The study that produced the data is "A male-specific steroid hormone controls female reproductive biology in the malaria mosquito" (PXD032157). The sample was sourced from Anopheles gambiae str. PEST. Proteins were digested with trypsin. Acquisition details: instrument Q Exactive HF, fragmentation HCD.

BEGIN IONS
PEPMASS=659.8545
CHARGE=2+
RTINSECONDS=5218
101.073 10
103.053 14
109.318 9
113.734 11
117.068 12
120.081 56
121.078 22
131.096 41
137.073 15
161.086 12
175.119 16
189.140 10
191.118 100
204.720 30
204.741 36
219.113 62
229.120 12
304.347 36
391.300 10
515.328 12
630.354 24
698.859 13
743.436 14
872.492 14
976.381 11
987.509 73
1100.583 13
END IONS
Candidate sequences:
1. AFIDEIDQLVR - high, 99%
Mods: none
Molecular formula: C59H95N15O19
Intensity explained: 58%
Cleavages seen: 7 of 10
Protein match: AGAP002365-PA (1273597, Q7QBY7)
Protein's organism: Anopheles gambiae
Observed mass: 1317.694 Da
Stretches of unproven order: A1-F2, Q8-V10
Peak annotations:
120.08 → F immonium
175.12 → y1
191.12 → a2
219.11 → b2
229.12 → internal ID
515.33 → y4
630.35 → y5
743.44 → y6
872.49 → y7
987.51 → y8
1100.58 → y9